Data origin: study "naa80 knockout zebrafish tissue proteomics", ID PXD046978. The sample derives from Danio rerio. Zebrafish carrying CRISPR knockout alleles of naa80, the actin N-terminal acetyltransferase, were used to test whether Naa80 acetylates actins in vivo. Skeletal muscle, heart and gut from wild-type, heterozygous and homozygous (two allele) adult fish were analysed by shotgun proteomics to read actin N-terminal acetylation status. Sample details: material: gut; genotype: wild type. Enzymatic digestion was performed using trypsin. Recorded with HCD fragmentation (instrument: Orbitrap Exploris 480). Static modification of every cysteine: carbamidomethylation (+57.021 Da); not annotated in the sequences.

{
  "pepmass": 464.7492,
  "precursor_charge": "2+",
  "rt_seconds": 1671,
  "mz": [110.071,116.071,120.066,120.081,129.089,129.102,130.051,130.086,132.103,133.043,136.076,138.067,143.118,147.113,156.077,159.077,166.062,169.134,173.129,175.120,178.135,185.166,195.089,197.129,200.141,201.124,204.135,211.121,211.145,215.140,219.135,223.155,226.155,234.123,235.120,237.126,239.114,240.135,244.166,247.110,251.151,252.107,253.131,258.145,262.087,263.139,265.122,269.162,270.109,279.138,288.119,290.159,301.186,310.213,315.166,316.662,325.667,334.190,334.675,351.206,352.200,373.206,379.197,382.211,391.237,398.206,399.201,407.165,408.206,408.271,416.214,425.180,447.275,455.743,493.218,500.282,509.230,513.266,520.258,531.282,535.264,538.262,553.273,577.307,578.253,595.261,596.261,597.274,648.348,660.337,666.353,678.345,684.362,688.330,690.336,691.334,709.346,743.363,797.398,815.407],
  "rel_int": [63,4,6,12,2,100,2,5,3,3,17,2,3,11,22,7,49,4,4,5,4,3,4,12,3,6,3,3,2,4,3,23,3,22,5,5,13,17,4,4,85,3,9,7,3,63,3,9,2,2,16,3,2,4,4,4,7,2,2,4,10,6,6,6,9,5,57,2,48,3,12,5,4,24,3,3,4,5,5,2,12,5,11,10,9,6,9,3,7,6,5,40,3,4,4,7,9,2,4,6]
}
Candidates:
* IHTGEKPF (50%)
* LHTGEKPF (50%)
I/L variants: identical fragment masses.
Measured neutral mass: 927.484 Da
Assigned peaks, taking the likeliest candidate:
y2 263.139
y3 391.237
y6 678.345
y7 815.407
y7++ 408.206
b2 251.151
b3 352.200
b5 538.262
b6 666.353
b7++ 382.211
y6-H2O 660.337
y7-H2O 797.398
y7-H2O++ 399.201
b3-H2O 334.190
b5-H2O 520.258
b6-H2O 648.348
b7-H2O++ 373.206
a2 223.155
precursor-H2O++ 455.743
int. TG 159.077
int. HT-CO 211.121
int. KP 226.155
int. HT 239.114
int. EK-H2O 240.135
int. EK 258.145
int. TGE-H2O 270.109
int. TGE 288.119
int. GEK 315.166
int. TGEK 416.214
int. HTGE 425.180
H immonium 110.071
F immonium 120.081